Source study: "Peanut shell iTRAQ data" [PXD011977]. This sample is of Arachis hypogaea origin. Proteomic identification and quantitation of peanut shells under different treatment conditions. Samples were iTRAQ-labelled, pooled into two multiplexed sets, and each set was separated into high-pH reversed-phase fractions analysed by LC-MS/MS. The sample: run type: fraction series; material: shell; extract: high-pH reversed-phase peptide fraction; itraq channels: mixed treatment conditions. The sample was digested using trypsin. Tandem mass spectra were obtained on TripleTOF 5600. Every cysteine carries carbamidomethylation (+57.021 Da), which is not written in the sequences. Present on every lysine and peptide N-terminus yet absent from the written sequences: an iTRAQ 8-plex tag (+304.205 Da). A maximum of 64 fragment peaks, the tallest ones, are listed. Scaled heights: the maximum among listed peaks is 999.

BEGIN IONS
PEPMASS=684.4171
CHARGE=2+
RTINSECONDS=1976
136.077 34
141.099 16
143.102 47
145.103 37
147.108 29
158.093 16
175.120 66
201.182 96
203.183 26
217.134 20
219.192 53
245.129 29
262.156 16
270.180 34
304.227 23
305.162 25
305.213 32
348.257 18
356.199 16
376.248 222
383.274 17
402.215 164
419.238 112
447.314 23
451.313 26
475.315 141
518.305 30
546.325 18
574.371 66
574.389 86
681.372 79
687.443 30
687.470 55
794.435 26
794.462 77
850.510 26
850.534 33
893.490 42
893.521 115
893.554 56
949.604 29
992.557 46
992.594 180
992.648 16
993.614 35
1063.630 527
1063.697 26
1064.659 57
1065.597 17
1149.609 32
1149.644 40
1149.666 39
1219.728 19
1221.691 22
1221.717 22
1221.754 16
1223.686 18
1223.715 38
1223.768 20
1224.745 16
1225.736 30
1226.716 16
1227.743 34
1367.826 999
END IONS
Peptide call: AVVIYVPFR [confident, 99%]
Chemical formula: C60[13C]7H106N15[15N]O14
Backbone bonds with an ion: 7 of 8
Stretches of unproven order: P7-F8
Fragment annotation: imm(Y) = 136.077 | y(1)-NH3 = 158.093 | y(1) = 175.120 | y(2)-NH3 = 305.162 | tag ion = 305.213 | a(1) = 348.257 | b(1) = 376.248 | y(3)-NH3 = 402.215 | y(3) = 419.238 | b(2) = 475.315 | y(4) = 518.305 | b(3) = 574.389 | y(5) = 681.372 | b(4) = 687.470 | y(6) = 794.462 | b(5) = 850.534 | y(7) = 893.521 | b(6) = 949.604 | y(8) = 992.594